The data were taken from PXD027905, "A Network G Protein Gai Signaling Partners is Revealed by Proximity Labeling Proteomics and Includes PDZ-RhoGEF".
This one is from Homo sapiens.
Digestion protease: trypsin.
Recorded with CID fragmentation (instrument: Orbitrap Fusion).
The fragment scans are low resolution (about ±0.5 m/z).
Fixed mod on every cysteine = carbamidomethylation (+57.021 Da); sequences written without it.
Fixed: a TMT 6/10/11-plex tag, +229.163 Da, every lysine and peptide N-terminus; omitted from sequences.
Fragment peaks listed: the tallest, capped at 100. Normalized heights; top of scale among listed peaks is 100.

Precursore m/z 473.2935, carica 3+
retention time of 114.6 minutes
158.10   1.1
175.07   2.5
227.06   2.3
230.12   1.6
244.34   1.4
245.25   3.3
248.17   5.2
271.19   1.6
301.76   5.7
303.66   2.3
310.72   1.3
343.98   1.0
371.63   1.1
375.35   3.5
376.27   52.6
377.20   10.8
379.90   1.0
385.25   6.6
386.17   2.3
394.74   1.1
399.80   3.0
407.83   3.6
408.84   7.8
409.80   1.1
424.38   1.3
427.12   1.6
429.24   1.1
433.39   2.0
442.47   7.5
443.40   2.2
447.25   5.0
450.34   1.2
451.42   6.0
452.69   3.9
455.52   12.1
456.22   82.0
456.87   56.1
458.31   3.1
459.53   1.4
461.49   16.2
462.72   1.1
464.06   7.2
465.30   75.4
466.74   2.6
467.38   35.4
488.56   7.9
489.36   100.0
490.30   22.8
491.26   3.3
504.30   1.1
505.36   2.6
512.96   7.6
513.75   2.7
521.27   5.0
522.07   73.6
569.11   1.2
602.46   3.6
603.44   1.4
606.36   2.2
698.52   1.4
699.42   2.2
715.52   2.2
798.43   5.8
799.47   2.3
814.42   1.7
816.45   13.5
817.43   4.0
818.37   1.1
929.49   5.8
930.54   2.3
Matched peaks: 376.27 y1 +K | 489.36 y2 +L | 245.25 y2(2+) | 602.46 y3 +L | 505.36 b3 +TSS | 816.45 b6 +DPV | 408.84 b6(2+) | 929.49 b7 +L | 465.30 b7(2+) | 522.07 b8(2+) +L | 456.22 b7-H2O(2+) | 467.38 precursor-H2O(3+) | 377.20 y1+i | 490.30 y2+i | 603.44 y3+i | 817.43 b6+i | 930.54 b7+i
Candidate peptides:
1. TSSDPVLLK (fairly confident)
Elemental formula: C58[13C]8H114N12[15N]2O19 | Calculated monoisotopic mass: 1416.8594 Da | Precursor mass error: -0.5 ppm | Matched intensity: 68% | Backbone bonds with an ion: 4 of 8 | Source protein: SH2 domain-containing protein 3A (SH2D3A, Q9BRG2) | Location: 178-186